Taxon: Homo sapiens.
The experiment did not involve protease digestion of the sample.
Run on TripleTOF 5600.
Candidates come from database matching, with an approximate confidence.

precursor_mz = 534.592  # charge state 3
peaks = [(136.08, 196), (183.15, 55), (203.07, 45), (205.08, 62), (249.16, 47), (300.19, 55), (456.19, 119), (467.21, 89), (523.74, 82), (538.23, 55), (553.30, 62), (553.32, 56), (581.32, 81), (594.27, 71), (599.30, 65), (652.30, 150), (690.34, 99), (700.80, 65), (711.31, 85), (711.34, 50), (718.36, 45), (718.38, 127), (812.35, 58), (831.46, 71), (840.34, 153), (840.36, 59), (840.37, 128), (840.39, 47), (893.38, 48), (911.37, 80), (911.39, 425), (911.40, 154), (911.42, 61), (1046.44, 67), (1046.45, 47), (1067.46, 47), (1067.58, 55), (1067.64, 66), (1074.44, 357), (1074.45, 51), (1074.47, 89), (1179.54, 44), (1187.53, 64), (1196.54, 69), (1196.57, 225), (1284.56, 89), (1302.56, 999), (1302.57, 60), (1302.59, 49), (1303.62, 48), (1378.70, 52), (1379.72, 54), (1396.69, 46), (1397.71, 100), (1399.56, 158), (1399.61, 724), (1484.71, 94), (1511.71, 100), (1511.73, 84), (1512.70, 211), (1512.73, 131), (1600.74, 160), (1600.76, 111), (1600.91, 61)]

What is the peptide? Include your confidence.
{"GSRHGSEEAYIDPIA": "99%"}

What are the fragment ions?
mz,ion
300.19,y(3)+
711.31,b(7)+
840.36,b(8)+
911.40,b(9)+
456.19,b(9)++
1074.45,b(10)+
1187.53,b(11)+
594.27,b(11)++
1302.57,b(12)+
1399.61,b(13)+
1512.70,b(14)+
893.38,b(9)-H2O+
1284.56,b(12)-H2O+
1046.45,a(10)+
1484.71,a(14)+
136.08,immonium Y

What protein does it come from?
Linker for activation of T-cells family member 2 (LAT2, Q9GZY6), residues 101 to 115.

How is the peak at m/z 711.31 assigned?
m/z 711.31: b(7)+, the first 7 residues (GSRHGSE), charge 1+.

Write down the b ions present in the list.
b7, b8, b9, b10, b11, b12, b13 and b14.